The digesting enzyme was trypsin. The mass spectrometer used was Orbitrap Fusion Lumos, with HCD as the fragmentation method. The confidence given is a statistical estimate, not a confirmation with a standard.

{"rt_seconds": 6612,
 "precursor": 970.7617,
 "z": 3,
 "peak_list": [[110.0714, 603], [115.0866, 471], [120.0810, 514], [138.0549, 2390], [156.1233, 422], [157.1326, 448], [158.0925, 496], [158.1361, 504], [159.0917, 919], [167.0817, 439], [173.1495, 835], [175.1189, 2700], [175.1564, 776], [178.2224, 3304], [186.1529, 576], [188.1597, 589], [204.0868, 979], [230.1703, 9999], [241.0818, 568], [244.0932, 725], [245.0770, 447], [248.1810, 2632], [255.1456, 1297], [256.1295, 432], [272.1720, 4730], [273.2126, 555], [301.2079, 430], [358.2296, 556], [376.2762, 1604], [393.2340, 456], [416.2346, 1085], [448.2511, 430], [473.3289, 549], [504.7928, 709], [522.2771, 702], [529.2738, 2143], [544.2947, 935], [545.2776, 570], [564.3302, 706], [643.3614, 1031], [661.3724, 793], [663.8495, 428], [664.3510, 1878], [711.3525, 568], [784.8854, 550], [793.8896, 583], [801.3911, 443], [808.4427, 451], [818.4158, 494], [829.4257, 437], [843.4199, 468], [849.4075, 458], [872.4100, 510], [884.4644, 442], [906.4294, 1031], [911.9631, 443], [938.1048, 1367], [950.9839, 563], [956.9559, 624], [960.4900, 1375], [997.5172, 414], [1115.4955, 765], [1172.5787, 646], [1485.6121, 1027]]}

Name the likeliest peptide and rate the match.
[+229.1629]-YEK[+229.1629]EFGDGS[+79.9663]DENEVEDQEPR
P(correct): 99%

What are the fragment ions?
175.1189: y1+, 272.1720: y2+, 529.2738: y4+, 872.4100: y7+, 1115.4955: y9+, 393.2340: b1+, 522.2771: b2+, 504.7928: b4++, 664.3510: b7++, 158.0925: y1-NH3+, 255.1456: y2-NH3+, 1485.6121: y13-H3PO4+, 784.8854: b10-H3PO4++, 849.4075: b11-H3PO4++, 906.4294: b12-H3PO4++, 938.1048: p-H3PO4+++, 120.0810: imm. F, 230.1703: intact tag

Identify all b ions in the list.
b1, b2, b4 and b7.